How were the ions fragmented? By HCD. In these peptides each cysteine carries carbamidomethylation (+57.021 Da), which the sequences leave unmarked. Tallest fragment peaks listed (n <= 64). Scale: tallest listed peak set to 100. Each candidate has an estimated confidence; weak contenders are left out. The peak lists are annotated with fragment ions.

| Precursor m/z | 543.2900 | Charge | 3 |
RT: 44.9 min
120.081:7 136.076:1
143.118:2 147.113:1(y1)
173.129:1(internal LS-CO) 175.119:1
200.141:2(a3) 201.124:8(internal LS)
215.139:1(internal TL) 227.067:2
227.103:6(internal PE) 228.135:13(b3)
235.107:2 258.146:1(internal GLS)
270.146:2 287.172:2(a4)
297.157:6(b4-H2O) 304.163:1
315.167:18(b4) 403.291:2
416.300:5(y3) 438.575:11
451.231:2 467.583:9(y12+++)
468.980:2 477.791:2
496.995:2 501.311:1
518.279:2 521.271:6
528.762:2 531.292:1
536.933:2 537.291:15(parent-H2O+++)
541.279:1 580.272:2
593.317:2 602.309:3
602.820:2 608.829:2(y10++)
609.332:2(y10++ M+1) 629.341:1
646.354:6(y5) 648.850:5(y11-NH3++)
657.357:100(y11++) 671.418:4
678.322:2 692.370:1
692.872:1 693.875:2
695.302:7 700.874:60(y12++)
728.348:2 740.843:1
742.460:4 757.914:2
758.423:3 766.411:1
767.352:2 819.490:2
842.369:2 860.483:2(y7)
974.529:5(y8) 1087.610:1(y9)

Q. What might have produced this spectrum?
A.
1. GGLSPEINTLDDIRK (probable)